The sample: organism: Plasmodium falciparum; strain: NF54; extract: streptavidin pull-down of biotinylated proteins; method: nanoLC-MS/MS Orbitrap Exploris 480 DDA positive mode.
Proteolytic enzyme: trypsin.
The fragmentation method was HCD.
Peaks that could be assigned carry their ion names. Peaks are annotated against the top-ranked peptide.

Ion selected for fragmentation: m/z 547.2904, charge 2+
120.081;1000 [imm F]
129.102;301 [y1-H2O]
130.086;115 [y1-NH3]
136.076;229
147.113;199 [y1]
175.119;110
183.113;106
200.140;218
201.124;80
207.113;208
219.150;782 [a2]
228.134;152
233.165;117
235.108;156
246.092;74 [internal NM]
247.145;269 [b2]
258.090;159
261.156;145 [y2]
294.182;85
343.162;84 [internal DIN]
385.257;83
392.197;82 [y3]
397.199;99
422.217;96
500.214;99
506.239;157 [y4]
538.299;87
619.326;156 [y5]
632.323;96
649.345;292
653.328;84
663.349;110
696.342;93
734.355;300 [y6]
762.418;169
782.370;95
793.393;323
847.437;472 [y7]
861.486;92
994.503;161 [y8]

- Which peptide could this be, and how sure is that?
  VFLDINMNK, probability 0.99
Probably co-isolated: NIGHIGGPVPC[Carbamidomethyl]IEFK, 3+, precursor 546.62. Ions: 228.134 -> b2, 294.182 -> y2, 422.217 -> b4, 649.345 -> b7, 696.342 -> y5, 793.393 -> y6